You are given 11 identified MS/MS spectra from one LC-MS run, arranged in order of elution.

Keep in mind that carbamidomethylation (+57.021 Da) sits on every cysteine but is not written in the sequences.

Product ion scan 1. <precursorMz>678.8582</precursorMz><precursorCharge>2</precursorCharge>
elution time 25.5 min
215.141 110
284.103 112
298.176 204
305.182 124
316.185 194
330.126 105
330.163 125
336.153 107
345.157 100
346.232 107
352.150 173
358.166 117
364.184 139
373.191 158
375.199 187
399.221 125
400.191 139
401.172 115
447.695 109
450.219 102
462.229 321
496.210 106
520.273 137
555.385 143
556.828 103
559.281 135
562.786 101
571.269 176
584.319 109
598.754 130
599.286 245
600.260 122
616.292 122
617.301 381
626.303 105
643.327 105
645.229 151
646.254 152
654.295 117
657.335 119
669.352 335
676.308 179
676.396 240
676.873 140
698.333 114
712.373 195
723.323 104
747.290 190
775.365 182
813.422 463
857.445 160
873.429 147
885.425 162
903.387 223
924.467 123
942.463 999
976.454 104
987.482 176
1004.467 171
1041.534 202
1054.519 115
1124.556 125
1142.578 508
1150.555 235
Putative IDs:
  TITVETIHSAER, probability 0.99
Modifications: none | Calculated monoisotopic mass: 1355.7045 Da | Matched intensity: 37% | Bonds covered: 8 of 11
Annotation:
215.14 → b2
298.18 → b3-H2O
316.19 → b3
330.16 → internal TVE
358.17 → y3-NH3
375.20 → y3
462.23 → y4
562.79 → y10-H2O^2
599.29 → y5
712.37 → y6
813.42 → y7
924.47 → y8-H2O
942.46 → y8
1041.53 → y9
1124.56 → y10-H2O
1142.58 → y10

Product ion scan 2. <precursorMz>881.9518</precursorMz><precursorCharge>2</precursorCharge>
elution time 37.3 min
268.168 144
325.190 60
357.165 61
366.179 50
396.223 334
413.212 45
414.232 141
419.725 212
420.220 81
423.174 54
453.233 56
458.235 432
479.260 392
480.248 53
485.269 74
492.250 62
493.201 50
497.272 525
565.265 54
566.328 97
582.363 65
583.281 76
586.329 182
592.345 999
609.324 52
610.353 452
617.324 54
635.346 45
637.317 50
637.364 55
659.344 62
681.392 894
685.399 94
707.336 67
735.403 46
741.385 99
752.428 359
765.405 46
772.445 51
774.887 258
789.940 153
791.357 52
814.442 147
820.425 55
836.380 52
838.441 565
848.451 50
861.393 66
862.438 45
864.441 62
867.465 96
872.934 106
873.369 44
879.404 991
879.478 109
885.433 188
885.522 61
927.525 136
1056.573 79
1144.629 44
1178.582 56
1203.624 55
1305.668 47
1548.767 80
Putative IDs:
  TLSGSNFEIEVKPADR, probability 0.99
Modifications: none | Calculated monoisotopic mass: 1761.8897 Da | Matched intensity: 16% | Bonds covered: 8 of 15 | Source protein: Ubiquitin receptor RAD23 (AXX17_At5g35790, A0A178UR87) | Taxon: Arabidopsis thaliana
Annotation:
458.24 → y4
586.33 → y5
659.34 → y11^2
685.40 → y6
707.34 → b7
774.89 → y14^2
814.44 → y7
836.38 → b8
927.53 → y8
1056.57 → y9
1305.67 → b12
1548.77 → y14

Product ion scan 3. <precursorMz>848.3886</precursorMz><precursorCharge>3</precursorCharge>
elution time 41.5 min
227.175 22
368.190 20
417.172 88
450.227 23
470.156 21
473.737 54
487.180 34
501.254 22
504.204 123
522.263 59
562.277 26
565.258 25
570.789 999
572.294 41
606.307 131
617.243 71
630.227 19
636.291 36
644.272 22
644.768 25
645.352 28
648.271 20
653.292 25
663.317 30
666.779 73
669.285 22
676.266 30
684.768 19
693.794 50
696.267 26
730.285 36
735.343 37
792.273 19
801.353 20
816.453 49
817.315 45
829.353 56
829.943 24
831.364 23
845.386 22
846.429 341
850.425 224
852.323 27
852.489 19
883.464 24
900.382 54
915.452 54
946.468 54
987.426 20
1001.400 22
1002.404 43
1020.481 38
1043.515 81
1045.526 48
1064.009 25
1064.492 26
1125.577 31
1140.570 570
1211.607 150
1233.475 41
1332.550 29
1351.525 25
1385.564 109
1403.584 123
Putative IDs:
  SSNQSPNQM[+15.9949]NEVAPPPSVEEVMR, probability 0.90
Modifications: oxidation on M9 | Calculated monoisotopic mass: 2542.1428 Da | Matched intensity: 59% | Bonds covered: 8 of 22
Annotation:
417.17 → b4
473.74 → y8^2
487.18 → b5-NH3
504.20 → b5
522.26 → y9^2
562.28 → y10-NH3^2
570.79 → y10^2
606.31 → y11^2
663.32 → y5
730.29 → internal PNQM[+15.9949]NE
946.47 → y8
1020.48 → y18^2
1043.52 → y9
1140.57 → y10
1211.61 → y11
1233.48 → b11
1332.55 → b12
1385.56 → b13-H2O
1403.58 → b13

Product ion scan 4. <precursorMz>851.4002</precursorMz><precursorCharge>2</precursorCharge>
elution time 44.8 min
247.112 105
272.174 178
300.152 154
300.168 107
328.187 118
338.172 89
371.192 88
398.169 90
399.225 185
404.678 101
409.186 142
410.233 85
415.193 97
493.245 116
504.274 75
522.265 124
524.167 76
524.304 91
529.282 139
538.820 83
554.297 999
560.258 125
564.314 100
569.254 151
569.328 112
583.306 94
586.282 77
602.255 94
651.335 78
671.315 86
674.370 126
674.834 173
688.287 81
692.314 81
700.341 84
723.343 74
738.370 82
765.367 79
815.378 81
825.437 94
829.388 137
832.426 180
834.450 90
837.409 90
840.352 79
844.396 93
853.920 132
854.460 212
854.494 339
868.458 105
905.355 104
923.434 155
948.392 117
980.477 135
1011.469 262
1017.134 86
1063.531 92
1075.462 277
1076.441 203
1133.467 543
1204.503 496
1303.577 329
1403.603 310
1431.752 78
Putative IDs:
  VEGLVAGGATDYSCFR, probability 0.90
Modifications: only the fixed ones | Calculated monoisotopic mass: 1700.7828 Da | Matched intensity: 22% | Bonds covered: 6 of 15
Annotation:
399.23 → b4
569.25 → y4
569.33 → b6
948.39 → y7
1076.44 → y9
1133.47 → y10
1204.50 → y11
1303.58 → y12

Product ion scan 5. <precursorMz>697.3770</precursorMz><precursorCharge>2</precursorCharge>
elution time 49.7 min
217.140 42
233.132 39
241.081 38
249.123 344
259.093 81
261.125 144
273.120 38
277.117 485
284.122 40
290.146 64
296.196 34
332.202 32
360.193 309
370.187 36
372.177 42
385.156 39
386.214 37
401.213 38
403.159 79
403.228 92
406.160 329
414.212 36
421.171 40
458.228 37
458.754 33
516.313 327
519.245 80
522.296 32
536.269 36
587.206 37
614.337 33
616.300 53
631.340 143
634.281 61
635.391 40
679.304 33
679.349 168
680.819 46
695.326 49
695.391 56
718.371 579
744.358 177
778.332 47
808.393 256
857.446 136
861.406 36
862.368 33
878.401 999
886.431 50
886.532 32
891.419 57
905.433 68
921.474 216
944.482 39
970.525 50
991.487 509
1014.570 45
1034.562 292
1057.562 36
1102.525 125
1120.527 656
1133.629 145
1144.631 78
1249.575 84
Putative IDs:
  M[+15.9949]LVILEGGYNLR, probability 0.90
Modifications: oxidation on M1 | Calculated monoisotopic mass: 1392.7435 Da | Matched intensity: 19% | Bonds covered: 5 of 11
Annotation:
233.13 → a2
261.13 → b2
296.20 → b3-CH4SO
332.20 → a3
360.19 → b3
679.35 → y6
808.39 → y7
921.47 → y8
1034.56 → y9
1133.63 → y10

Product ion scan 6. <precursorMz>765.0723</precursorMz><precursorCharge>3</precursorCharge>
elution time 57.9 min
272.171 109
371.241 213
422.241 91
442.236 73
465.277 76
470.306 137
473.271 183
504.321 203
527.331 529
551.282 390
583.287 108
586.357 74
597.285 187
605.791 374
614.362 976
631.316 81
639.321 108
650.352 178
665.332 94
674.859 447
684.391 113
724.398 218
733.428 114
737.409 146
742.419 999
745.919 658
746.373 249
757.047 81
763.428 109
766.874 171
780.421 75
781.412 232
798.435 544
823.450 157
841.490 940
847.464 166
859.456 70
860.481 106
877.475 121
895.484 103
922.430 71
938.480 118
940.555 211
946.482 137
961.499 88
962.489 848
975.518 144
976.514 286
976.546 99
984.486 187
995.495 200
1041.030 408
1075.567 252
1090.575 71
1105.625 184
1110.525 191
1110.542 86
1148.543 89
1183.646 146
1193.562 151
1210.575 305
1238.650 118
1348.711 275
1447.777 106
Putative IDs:
  LVIGGVLHNIEDSSIDDEIVR, probability 0.90
Modifications: none | Calculated monoisotopic mass: 2292.1961 Da | Matched intensity: 8% | Bonds covered: 7 of 20
Annotation:
746.37 → y6
859.46 → y7
946.48 → y8
984.49 → y18^2
1041.03 → y19^2
1090.58 → y20^2
1148.54 → y10

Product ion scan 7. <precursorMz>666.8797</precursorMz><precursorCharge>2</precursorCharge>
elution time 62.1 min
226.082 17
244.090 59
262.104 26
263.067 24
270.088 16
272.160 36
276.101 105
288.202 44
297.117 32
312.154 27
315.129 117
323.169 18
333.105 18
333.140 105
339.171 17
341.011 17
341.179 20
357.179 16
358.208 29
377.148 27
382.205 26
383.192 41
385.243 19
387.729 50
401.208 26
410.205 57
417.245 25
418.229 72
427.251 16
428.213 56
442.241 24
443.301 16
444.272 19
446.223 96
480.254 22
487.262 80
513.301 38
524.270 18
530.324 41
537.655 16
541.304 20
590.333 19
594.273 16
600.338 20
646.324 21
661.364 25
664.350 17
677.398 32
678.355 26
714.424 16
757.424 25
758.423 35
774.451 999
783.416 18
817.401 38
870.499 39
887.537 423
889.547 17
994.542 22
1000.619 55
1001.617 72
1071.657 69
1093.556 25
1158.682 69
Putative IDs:
  SSSAILPFLEIR, probability 0.99
Modifications: none | Calculated monoisotopic mass: 1331.7449 Da | Matched intensity: 70% | Bonds covered: 9 of 11 | Source protein: Protein misato homolog 1 (AXX17_At4g42360, A0A178UVY4) | Taxon: Arabidopsis thaliana
Annotation:
244.09 → b3-H2O
262.10 → b3
272.16 → internal SAI
288.20 → y2
315.13 → b4-H2O
333.14 → b4
385.24 → internal SAIL
387.73 → y6^2
417.25 → y3
418.23 → a5
428.21 → b5-H2O
444.27 → y7^2
446.22 → b5
513.30 → y4-NH3
530.32 → y4
541.30 → b6-H2O
600.34 → internal PFLEI
677.40 → y5
757.42 → y6-NH3
774.45 → y6
870.50 → y7-NH3
887.54 → y7
1000.62 → y8
1071.66 → y9
1158.68 → y10

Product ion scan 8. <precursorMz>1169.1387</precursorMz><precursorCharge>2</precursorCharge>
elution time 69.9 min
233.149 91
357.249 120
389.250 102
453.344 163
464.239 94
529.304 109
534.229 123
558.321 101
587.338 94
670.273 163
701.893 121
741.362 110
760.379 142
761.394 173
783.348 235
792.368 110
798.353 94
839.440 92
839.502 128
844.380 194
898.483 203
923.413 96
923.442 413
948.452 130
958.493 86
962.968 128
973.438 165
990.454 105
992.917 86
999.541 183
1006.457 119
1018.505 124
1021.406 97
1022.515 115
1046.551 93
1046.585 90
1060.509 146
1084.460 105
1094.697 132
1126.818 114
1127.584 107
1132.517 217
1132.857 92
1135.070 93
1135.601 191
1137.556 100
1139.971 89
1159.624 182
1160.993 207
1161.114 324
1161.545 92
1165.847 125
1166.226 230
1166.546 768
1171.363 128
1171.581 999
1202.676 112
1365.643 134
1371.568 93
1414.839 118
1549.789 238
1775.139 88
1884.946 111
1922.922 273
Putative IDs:
  ILLLSTFSGGGGVLVYSDSNPLK, probability 0.90
Modifications: none | Calculated monoisotopic mass: 2336.2628 Da | Matched intensity: 18% | Bonds covered: 9 of 22
Annotation:
357.25 → y3
453.34 → b4
558.32 → y5
760.38 → y7
923.44 → y8
1022.52 → y9
1046.59 → b11
1135.60 → y10
1202.68 → b13
1414.84 → b15
1549.79 → y16
1884.95 → y19

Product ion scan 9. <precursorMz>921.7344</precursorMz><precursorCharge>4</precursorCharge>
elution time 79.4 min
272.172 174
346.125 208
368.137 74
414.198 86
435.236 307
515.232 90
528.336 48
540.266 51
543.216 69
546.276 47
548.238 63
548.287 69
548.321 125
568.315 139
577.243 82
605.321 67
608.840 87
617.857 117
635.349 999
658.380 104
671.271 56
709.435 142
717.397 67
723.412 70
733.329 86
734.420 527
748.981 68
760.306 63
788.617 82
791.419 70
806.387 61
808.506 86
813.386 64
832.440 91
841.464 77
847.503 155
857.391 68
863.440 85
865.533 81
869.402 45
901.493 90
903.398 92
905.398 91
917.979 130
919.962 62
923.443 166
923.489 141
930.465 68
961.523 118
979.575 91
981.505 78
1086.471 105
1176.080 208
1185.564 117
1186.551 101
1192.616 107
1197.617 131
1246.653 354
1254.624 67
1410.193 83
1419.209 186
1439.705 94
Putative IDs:
  ILHFVVVGGGPTGVEFAAELHDFVTEDLVSLYPR, probability 0.90
Modifications: none | Calculated monoisotopic mass: 3682.9035 Da | Matched intensity: 54% | Bonds covered: 13 of 33
Annotation:
272.17 → y2
346.13 → internal TED
435.24 → y3
548.32 → y4
608.84 → b13-H2O^2
617.86 → b13^2
635.35 → y5
658.38 → b14-H2O^2
709.44 → b6
717.40 → y6-NH3
734.42 → y6
808.51 → b7
847.50 → y7
865.53 → b8
979.58 → b10
1176.08 → y20^2
1192.62 → y10
1246.65 → b24^2
1410.19 → y26^2
1419.21 → b27^2

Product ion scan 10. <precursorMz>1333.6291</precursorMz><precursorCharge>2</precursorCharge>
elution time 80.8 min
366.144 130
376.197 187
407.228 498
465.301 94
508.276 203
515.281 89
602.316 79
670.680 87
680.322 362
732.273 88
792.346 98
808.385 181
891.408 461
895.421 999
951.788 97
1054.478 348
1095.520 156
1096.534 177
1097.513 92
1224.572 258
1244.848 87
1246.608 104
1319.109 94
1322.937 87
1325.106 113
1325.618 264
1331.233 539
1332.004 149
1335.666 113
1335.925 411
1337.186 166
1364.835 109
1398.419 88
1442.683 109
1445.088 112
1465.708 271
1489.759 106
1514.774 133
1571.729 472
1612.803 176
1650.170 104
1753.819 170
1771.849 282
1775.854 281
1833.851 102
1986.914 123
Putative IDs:
  GFETLDEVYFQLESLSQGDTPYK, probability 0.99
Modifications: none | Calculated monoisotopic mass: 2665.2435 Da | Matched intensity: 62% | Bonds covered: 11 of 22
Annotation:
407.23 → y3
508.28 → y4
680.32 → y6
792.35 → b7
808.39 → y7
891.41 → b8
895.42 → y8
1054.48 → b9
1095.52 → y10
1224.57 → y11
1325.11 → p-NH3^2
1325.62 → p-NH3^2+i
1442.68 → b12
1465.71 → y13
1571.73 → b13
1612.80 → y14
1753.82 → b15-H2O
1771.85 → b15
1775.85 → y15
1986.91 → b17

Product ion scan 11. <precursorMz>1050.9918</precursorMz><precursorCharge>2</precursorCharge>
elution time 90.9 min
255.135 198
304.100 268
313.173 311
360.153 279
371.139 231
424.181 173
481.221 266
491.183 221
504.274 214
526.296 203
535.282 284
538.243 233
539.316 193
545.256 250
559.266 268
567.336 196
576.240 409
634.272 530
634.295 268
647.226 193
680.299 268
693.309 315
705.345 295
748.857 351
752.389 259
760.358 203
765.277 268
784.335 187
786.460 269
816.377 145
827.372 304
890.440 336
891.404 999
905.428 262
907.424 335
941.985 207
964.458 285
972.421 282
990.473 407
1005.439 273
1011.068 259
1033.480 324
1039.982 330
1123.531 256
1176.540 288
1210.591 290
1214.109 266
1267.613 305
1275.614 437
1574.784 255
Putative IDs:
  EFFATMVVDAVMAIGNDDR, probability 0.90
Modifications: none | Calculated monoisotopic mass: 2099.9656 Da | Matched intensity: 21% | Bonds covered: 6 of 18 | Source protein: T-complex protein 1 subunit eta (CCT7, Q9SF16) | Taxon: Arabidopsis thaliana
Annotation:
576.24 → y5
760.36 → y7
891.40 → y8
990.47 → y9
1176.54 → y11
1210.59 → b11
1275.61 → y12

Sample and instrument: This one is from Arabidopsis thaliana. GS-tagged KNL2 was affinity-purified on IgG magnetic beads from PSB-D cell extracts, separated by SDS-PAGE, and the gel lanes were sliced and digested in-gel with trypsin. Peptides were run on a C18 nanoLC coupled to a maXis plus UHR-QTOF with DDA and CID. Conditions of this sample: extract: IgG bead affinity purification, in-gel tryptic digest. Digest: trypsin. What were the spectra measured on? maXis.